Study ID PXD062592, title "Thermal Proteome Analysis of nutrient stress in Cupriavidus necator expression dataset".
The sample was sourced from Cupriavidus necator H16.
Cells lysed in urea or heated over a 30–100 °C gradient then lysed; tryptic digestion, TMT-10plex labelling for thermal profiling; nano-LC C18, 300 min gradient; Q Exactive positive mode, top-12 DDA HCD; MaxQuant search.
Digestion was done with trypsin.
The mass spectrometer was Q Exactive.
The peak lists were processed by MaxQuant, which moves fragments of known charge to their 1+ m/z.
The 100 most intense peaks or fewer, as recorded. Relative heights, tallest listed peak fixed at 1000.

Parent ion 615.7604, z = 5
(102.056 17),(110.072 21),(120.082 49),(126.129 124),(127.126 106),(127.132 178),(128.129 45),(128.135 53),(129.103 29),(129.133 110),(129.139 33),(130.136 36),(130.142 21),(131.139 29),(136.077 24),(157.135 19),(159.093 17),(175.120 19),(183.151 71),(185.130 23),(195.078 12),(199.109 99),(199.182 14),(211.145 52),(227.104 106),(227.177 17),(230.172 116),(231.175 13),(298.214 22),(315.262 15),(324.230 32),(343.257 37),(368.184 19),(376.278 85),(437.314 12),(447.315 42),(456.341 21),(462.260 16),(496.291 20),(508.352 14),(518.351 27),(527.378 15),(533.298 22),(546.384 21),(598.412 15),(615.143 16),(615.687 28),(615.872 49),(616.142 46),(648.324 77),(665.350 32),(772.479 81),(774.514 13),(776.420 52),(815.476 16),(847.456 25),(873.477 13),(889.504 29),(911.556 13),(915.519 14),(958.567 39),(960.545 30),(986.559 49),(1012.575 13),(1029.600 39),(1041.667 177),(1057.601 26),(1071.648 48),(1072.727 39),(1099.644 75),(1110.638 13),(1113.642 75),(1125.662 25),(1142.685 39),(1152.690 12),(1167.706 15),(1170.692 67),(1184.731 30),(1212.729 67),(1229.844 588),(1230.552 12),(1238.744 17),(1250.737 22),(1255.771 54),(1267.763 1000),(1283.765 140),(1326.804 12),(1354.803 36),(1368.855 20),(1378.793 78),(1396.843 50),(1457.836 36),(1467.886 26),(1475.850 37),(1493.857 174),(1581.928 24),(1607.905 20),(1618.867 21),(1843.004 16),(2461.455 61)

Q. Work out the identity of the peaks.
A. 102.06 -> imm E, 126.13 -> reporter, 127.13 -> reporter, 127.13 -> reporter, 128.13 -> reporter, 128.14 -> reporter, 129.13 -> reporter, 129.14 -> reporter, 130.14 -> reporter, 130.14 -> reporter, 131.14 -> reporter, 157.14 -> internal LA-CO, 183.15 -> internal PI-CO, 185.13 -> internal LA, 199.11 -> internal PE-CO, 199.18 -> internal II-CO, 211.15 -> internal PI, 227.10 -> internal PE, 227.18 -> internal II, 230.17 -> tag ion, 231.18 -> tag ion isotope, 298.21 -> internal ILA, 324.23 -> internal PII, 376.28 -> y1, 437.31 -> internal PIIL, 447.32 -> y2, 496.29 -> internal PEIR, 508.35 -> internal PIILA, 546.38 -> y3, 772.48 -> y5, 776.42 -> b5, 873.48 -> b6, 911.56 -> y6-NH3, 958.57 -> a7, 986.56 -> b7, 1041.67 -> y7, 1071.65 -> a8, 1099.64 -> b8, 1152.69 -> y8-H2O, 1184.73 -> a9, 1212.73 -> b9, 1250.74 -> y9-NH3, 1255.77 -> a10, 1267.76 -> y9, 1283.77 -> b10, 1368.86 -> a11, 1378.79 -> y10-H2O, 1396.84 -> b11, 1467.89 -> b12, 1475.85 -> y11-H2O, 1493.86 -> y11, 1581.93 -> b13, 1607.91 -> y12

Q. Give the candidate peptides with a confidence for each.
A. TMADK[+229.1629]PIILALANPEPEIRPEVAK[+229.1629], confident

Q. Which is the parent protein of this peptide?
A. Malic enzyme (NADP) (maeB, Q0KCX7), residues 291 to 314.

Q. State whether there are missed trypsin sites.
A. Count: 0.

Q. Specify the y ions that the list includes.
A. y1, y2, y3, y5, y7, y9, y11 and y12.

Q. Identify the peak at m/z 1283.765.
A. m/z 1283.765, ion b10, the first 10 residues (TMADKPIILA), charge 1+.